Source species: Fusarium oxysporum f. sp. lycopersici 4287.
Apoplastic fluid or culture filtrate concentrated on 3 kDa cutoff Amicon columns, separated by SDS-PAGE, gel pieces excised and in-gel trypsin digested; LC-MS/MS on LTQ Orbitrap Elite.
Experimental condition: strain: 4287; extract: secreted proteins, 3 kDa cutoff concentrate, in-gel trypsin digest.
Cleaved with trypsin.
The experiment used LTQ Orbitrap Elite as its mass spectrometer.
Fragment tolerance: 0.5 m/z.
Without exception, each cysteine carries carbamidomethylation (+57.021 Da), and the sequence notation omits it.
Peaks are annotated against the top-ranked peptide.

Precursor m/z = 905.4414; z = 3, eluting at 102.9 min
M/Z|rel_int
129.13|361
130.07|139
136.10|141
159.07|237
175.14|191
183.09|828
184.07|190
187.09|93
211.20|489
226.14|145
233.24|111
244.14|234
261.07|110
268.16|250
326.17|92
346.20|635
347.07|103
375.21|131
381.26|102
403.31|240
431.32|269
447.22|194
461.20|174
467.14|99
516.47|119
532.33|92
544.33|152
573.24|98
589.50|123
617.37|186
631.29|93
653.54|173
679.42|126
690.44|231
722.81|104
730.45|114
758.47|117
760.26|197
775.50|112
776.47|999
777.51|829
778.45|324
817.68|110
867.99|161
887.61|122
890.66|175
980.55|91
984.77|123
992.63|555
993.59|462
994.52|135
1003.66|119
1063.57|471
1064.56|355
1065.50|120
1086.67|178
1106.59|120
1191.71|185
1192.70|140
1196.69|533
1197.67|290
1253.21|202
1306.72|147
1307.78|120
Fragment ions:
- imm(Y), 136.10
- imm(W), 159.07
- y1, 175.14
- a2, 183.09
- b2, 211.20
- y3, 346.20
- b4, 381.26
- y4, 461.20
- y5, 532.33
- b5, 544.33
- y6, 679.42
- b6, 730.45
- y7-18, 758.47
- y14^2+, 760.26
- y7, 776.47
- y16^2+ or y23^3+, 867.99
- b8, 980.55
- y9, 992.63
- y10, 1063.57
- y10 M+1, 1064.56
- y11, 1191.71
- y11 M+1, 1192.70
- y12, 1306.72
- y12 M+1, 1307.78
Candidates, best first: {"IPIGYWSYTDIVDKASEPFADGNR": "near certain, 99%"}
Molecular formula: C124H180N30O39; Mass error: -0.0 ppm; Cleavages seen: 16 of 23; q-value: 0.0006; Protein match: glucan endo-1,6-beta-glucosidase (FOXG_02921, A0A0J9UID5); Residues: 130-153